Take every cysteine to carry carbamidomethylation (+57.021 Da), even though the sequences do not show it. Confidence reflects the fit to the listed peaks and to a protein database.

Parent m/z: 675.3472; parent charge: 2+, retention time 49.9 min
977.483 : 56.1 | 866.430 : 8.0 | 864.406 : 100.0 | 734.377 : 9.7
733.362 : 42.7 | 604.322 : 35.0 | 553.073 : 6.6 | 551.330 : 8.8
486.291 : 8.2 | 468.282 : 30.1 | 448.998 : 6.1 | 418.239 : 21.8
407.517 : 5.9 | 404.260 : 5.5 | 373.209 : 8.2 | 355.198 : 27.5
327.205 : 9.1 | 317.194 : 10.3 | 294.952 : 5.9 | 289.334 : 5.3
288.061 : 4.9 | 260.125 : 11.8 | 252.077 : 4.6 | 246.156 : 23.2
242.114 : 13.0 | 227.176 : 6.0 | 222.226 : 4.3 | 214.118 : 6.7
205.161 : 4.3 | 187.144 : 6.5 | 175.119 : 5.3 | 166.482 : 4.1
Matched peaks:
* 175.119 = y1
* 227.176 = internal LL
* 242.114 = b3-H2O
* 246.156 = y2
* 260.125 = b3
* 317.194 = y3
* 355.198 = b4-H2O
* 373.209 = b4
* 418.239 = y4
* 468.282 = b5-H2O
* 486.291 = b5
* 604.322 = y5
* 733.362 = y6
* 864.406 = y7
* 977.483 = y8
Ranking:
* TGTLLMEWTAAR | 0.99
Elemental formula: C59H96N16O18S
Calculated monoisotopic mass: 1348.6809 Da
Precursor error: -0.8 ppm
Matched intensity: 79%
Bonds covered: 9 of 11
Order not shown by the fragments: T1-T3

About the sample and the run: Origin (species): Homo sapiens. These are HCD spectra.